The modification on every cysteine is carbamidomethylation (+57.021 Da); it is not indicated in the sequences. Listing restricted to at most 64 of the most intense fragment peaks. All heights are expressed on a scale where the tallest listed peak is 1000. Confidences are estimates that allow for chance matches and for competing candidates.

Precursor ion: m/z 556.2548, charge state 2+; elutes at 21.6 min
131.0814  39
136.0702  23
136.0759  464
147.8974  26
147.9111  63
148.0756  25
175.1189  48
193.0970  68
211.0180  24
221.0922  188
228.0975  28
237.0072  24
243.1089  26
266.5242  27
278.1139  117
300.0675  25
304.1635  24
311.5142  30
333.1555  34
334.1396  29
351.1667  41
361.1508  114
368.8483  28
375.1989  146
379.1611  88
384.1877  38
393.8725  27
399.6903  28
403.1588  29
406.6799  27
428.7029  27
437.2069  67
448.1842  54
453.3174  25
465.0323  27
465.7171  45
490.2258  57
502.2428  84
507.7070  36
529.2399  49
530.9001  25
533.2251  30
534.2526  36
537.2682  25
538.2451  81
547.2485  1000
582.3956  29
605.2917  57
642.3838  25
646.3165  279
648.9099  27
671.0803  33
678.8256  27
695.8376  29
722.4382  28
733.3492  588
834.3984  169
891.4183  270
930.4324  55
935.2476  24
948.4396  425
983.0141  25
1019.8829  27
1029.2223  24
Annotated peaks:
m/z 175.1189: y(1)
m/z 304.1635: y(2)
m/z 375.1989: y(3)
m/z 490.2258: y(4)
m/z 547.2485: y(5)
m/z 646.3165: y(6)
m/z 733.3492: y(7)
m/z 834.3984: y(8)
m/z 891.4183: y(9)
m/z 948.4396: y(10)
m/z 221.0922: b(2)
m/z 278.1139: b(3)
m/z 379.1611: b(4)
m/z 529.2399: y(5)-H2O
m/z 437.2069: y(9)-H2O²⁺
m/z 930.4324: y(10)-H2O
m/z 465.7171: y(10)-H2O²⁺
m/z 361.1508: b(4)-H2O
m/z 448.1842: b(5)-H2O
m/z 193.0970: a(2)
m/z 351.1667: a(4)
m/z 136.0759: imm(Y)
Candidate sequences:
1. YGGTSVGDAER	very high, 99%
PTMs: none | Elemental formula: C45H70N14O19 | Precursor error: +0.8 ppm | Bonds covered: 10 of 10 | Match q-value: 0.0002 | Protein: Aspartokinase (metL, A0A916P092) | Organism: Dehalococcoides mccartyi | Precursor neutral mass: 1110.495 Da | Residues the ladder does not order: none

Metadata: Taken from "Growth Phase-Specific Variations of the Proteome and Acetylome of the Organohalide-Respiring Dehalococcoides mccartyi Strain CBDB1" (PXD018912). The sample material stems from Dehalococcoides mccartyi CBDB1. Experimental condition: strain: CBDB1; material: cells; medium: carbonate-buffered synthetic medium with acetate, hydrogen and 1,2,3-trichlorobenzene. The digestion used trypsin.